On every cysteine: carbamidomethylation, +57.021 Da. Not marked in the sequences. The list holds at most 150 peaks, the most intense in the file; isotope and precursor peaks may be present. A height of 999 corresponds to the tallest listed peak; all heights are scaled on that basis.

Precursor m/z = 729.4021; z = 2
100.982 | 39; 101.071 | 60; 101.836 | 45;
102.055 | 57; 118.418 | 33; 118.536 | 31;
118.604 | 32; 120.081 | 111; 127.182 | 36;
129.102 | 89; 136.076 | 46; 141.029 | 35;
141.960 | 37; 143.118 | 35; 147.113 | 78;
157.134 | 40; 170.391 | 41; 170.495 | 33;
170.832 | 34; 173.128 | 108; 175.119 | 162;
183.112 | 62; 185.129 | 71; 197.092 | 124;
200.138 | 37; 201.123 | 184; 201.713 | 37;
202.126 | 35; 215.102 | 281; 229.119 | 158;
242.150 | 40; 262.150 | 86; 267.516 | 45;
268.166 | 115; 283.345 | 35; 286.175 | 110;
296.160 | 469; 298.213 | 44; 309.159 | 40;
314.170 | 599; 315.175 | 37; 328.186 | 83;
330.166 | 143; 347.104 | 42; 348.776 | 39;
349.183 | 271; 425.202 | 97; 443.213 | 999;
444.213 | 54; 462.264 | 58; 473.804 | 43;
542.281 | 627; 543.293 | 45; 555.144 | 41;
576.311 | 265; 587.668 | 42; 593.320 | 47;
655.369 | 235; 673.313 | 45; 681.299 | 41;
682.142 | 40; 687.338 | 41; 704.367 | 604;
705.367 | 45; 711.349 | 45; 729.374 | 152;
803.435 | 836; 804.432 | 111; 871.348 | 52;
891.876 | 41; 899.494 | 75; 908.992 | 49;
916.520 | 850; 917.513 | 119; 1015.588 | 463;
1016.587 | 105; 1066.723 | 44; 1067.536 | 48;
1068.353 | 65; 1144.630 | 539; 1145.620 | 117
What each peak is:
ion	m/z
b4	443.213
y8	916.520
y7	803.435
b5	542.281
y6	704.367
b3	314.170
y10	1144.630
b3-18	296.160
y9	1015.588
b2	215.102
y3	349.183
y5	576.311
b6	655.369
int(TV)	201.123
y1	175.119
int(VE)	229.119
int(TVE)	330.166
b2-18	197.092
y7 iso1	804.432
a3	286.175
int(TV-28)	173.128
y9 iso1	1016.587
b4-18	425.202
y2	262.150
int(VEV)	328.186
y8-17	899.494
int(TV-18)	183.112
immonium Q	101.071
y4	462.264
immonium E	102.055
b4 iso1	444.213
y6 iso1	705.367
y6-17	687.338
b3 iso1	315.175
int(TV) iso1	202.126
Best hit: [Acetyl]-ATVEVLVQNLSSR 99%
Chemical formula: C62H108N18O22; Theoretical neutral mass: 1456.7886 Da; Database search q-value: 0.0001; From protein: Mediator of RNA polymerase II transcription subunit 4 (MED4, A0A176WT19); Protein positions: 2-14; Protein's organism: Marchantia polymorpha; Observed mass: 1456.790 Da; Order not fixed by the main ion series: A1-T2

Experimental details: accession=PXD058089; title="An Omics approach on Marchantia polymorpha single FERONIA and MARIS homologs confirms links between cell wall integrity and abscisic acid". Species of origin: Marchantia polymorpha. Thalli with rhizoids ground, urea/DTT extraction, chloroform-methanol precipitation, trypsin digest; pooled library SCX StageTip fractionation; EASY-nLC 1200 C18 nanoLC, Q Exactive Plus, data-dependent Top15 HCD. The sample: run type: fraction series; material: thallus with rhizoids; pooled conditions: Tak-1, Tak-2, Mpfer-1, Mpmri-1; extract: strong cation exchange fractionation; fraction: SCX fraction 5. The enzyme used for digestion was trypsin. Spectra were recorded on Q Exactive Plus using HCD fragmentation.